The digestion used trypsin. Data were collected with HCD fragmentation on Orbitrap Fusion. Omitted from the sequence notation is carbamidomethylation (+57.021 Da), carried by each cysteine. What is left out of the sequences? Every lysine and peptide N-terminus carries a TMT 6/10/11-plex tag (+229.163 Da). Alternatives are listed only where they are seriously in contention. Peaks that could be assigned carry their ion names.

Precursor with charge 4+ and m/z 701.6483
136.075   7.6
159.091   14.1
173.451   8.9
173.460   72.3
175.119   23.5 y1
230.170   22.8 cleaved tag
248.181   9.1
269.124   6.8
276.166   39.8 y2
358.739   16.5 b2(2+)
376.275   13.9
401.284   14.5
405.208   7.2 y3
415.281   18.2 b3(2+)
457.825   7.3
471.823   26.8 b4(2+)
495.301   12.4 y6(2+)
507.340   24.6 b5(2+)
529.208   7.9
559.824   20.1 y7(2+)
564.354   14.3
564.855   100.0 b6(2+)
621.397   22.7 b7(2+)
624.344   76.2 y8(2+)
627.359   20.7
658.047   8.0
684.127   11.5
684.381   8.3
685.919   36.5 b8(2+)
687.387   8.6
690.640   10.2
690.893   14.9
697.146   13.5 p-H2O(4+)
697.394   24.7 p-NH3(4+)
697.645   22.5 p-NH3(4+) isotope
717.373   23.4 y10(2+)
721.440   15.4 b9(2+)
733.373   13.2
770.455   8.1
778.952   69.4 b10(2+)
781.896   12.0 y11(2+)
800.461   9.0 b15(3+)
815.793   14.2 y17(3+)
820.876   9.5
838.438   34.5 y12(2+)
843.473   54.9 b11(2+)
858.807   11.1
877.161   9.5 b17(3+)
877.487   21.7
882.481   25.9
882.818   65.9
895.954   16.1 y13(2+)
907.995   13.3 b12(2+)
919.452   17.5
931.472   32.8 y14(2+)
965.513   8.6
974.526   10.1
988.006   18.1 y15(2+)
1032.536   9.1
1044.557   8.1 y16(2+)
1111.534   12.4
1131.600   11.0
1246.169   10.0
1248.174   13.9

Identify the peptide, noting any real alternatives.
EKILADIEADEENLKETR
ID confidence: almost certain, 99%
Alternative assignments: none in contention

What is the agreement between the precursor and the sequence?
Error in ppm: +2.1 (calculated m/z 701.6469).

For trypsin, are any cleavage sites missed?
The count is 2, after K2 and K15.

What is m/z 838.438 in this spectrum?
The annotation at m/z 838.438 is y12(2+), which stands for the last 12 residues (IEADEENLKETR), charge 2+.

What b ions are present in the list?
b2, b3, b4, b5, b6, b7, b8, b9, b10, b11, b12, b15 and b17.